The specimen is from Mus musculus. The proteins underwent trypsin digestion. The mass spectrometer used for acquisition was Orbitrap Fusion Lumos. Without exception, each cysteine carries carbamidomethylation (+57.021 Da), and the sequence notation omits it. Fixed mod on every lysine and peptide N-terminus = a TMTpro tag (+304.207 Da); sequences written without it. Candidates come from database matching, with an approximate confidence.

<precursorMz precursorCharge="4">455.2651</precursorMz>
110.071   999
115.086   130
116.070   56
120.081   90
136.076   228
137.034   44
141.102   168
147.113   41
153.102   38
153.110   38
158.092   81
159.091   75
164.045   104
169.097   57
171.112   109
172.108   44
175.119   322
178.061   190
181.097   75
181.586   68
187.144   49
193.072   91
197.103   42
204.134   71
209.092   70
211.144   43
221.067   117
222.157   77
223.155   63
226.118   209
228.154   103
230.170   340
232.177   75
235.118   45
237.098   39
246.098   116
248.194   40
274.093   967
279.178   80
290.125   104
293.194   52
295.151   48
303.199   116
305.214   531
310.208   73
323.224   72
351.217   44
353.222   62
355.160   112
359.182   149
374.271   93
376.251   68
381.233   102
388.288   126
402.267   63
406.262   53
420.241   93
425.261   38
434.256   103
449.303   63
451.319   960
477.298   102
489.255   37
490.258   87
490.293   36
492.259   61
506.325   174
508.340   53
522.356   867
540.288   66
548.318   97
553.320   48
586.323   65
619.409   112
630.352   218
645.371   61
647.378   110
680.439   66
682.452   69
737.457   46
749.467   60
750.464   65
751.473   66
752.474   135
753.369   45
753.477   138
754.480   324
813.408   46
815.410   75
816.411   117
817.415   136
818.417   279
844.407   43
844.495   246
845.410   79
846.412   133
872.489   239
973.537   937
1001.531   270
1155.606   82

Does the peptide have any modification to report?
No reportable modification.

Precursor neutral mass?
Mass (neutral) 1817.031 Da, computed as (m/z − 1.00728) × 4.

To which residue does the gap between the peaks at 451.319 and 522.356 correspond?
It works out to 71.037, which fits alanine (A) (residue mass 71.037).

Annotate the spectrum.
451.319: y1+ +K
522.356: y2+ +A
619.409: y3+ +P
310.208: y3++
434.256: b1+ +E
647.378: b3+ +GR
872.489: b5+ +PQ
1001.531: b6+ +E
630.352: b3-NH3+
406.262: a1+
844.495: a5+
973.537: a6+
355.160: int. PQE
305.214: tag ion

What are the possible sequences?
EGRPQEPTPAK
Probability correct: 99%

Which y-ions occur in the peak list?
y1, y2 and y3.

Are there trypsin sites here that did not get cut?
The peptide contains none.